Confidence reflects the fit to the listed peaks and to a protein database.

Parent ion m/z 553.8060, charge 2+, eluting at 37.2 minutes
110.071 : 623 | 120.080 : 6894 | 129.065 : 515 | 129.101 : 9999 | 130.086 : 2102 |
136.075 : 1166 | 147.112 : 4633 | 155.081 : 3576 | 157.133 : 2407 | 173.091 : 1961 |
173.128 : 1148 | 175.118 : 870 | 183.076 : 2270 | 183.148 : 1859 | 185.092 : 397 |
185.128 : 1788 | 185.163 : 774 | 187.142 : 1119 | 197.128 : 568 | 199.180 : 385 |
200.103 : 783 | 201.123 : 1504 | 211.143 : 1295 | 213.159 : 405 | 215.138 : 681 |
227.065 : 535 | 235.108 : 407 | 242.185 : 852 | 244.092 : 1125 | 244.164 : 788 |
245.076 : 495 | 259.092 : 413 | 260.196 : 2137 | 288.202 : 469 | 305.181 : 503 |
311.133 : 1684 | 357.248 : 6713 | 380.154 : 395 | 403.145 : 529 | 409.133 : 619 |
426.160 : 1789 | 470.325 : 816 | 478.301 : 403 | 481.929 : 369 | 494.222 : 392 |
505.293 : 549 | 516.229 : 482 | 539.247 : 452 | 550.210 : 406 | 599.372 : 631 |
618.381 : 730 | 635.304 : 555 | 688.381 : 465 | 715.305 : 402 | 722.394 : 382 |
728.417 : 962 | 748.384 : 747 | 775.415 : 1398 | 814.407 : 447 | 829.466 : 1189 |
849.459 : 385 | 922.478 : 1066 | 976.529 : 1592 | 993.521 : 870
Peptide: IAFSEDAIIK
Reliability: confident
Other contenders: nothing close
PTMs: none
Monoisotopic mass: 1105.6019 Da
Error: -4.0 ppm
Share of listed intensity explained: 41%
Bond coverage: 6 of 9
Measured neutral mass: 1105.597 Da
Order not fixed by the main ion series: E5-I8
Marked peaks:
129.101	y1-H2O
120.080	imm. F
147.112	y1
157.133	a2
260.196	y2
130.086	y1-NH3
185.128	b2
775.415	y7
922.478	y8
993.521	y9
242.185	y2-H2O
403.145	SEDA internal
688.381	y6

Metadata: Proteins were cut into peptides with trypsin. Instrument and fragmentation method: Orbitrap Exploris 480, HCD.